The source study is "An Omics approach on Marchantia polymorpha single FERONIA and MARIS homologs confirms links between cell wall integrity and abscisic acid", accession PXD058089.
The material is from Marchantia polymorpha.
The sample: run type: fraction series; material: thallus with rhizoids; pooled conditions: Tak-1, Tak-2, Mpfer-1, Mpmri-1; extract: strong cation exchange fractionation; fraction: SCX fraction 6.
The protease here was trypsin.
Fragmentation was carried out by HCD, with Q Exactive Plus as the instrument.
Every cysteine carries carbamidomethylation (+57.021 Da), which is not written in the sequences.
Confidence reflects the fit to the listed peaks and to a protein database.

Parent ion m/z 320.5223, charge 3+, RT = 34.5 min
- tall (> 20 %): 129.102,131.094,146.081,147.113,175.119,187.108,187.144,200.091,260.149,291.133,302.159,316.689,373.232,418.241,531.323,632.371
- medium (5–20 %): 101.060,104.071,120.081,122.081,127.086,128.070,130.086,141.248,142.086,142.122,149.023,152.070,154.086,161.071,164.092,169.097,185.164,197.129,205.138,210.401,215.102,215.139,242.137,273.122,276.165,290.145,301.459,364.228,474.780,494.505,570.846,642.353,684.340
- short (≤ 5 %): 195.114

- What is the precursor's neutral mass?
  Evaluating 3 × (m/z − 1.00728) gives 958.545 Da.

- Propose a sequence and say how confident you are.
  DVITIKDR
Posterior probability: 0.99

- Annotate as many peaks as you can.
  175.119 = y1 | 187.108 = a2 | 215.102 = b2 | 273.122 = y2-NH3 | 290.145 = y2 | 316.689 = y5 2+ | 364.228 = y6-H2O 2+ | 373.232 = y6 2+ | 418.241 = y3 | 531.323 = y4 | 632.371 = y5

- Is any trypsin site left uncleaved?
  It contains 1, located after K6.

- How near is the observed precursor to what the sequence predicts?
  Computed m/z 320.5222, giving +0.3 ppm error.

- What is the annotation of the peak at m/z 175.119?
  Peak m/z 175.119 -> y1: the last residue (R), charge 1+.

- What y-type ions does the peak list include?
  y1, y2, y3, y4, y5 and y6.